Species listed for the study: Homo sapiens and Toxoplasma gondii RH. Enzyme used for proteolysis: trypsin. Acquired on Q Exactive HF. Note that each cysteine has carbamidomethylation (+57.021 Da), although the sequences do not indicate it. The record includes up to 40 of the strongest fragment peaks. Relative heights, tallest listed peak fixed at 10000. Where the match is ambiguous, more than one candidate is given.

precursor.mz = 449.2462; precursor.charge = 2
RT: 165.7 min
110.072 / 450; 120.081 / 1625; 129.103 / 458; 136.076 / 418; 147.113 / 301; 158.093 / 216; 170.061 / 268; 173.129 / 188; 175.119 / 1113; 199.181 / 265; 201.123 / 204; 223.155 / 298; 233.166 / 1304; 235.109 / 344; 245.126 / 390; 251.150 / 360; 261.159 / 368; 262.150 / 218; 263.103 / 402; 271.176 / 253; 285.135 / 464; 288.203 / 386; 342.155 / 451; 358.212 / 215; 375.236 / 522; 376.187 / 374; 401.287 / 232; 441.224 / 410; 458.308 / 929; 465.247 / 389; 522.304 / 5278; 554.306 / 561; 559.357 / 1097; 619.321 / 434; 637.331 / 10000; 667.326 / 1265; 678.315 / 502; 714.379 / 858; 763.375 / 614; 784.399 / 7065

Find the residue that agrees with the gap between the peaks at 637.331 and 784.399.
The gap amounts to 147.068; the matching residue is phenylalanine (F) at residue mass 147.068.

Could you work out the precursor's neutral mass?
It is 896.478 Da, since (m/z − 1.00728) × 2 gives that value.

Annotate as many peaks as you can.
m/z 175.119: y1
m/z 262.150: y2
m/z 375.236: y3
m/z 522.304: y4
m/z 637.331: y5
m/z 784.399: y6
m/z 261.159: b2
m/z 376.187: b3
m/z 158.093: y1-NH3
m/z 245.126: y2-NH3
m/z 358.212: y3-NH3
m/z 619.321: y5-H2O
m/z 233.166: a2
m/z 173.129: int. LS-CO
m/z 201.123: int. LS
m/z 235.109: int. FD-CO
m/z 263.103: int. FD
m/z 120.081: F immonium

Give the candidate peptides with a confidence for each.
LFDFLSR
Assignment confidence: almost certain
Other contenders: none in contention

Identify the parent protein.
AROM polypeptide/ shikimate-quinate 5-dehydrogenase (BN1205_050690, A0A0F7V3V4, Toxoplasma gondii), residues 429 to 435; the same sequence is also encoded elsewhere (other genes: 1).

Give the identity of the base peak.
It is y5 at m/z 637.331: the last 5 residues (DFLSR), charge 1+.